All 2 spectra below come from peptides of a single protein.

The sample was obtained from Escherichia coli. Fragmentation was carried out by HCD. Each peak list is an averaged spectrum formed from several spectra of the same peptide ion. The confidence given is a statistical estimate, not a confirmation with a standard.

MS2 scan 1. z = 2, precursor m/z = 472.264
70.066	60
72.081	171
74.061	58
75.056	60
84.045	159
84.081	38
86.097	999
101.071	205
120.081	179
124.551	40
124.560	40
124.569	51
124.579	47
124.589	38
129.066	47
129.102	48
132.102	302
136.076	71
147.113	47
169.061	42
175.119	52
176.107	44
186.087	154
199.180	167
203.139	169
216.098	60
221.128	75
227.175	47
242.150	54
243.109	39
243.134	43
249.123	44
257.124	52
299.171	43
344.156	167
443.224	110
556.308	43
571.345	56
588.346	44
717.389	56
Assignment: TNQVLGQAL
Certainty: 0.99
Peak annotations: 132.102 -> y1; 203.139 -> y2; 216.098 -> b2; 344.156 -> b3; 443.224 -> b4; 556.308 -> b5; 74.061 -> a1; 186.087 -> internal GQ; 243.109 -> internal NQ; 257.124 -> internal GQA; 299.171 -> internal LGQ; 72.081 -> V immonium; 84.045 -> Q-NH3 immonium; 86.097 -> L/I immonium; 101.071 -> Q immonium

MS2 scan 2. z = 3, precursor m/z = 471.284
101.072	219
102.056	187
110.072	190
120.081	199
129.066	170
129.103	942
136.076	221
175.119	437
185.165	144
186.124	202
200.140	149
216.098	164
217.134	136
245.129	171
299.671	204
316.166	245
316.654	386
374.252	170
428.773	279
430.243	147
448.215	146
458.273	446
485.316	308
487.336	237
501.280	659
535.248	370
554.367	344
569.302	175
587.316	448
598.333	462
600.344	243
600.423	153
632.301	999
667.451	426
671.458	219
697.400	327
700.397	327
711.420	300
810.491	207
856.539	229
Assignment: TNQVLGQALLAKR
Certainty: 0.99
Peak annotations: 175.119 -> y1; 374.252 -> y3; 487.336 -> y4; 600.423 -> y5; 671.458 -> y6; 856.539 -> y8; 428.773 -> y8²⁺; 485.316 -> y9²⁺; 216.098 -> b2; 316.166 -> a3; 101.072 -> Q immonium

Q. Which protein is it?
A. Tryptophan synthase beta chain (trpB, P0A879).

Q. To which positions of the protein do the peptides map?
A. TNQVLGQAL (88-96), TNQVLGQALLAKR (88-100).

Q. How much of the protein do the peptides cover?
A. The covered part amounts to 13 of 397 residues (3%).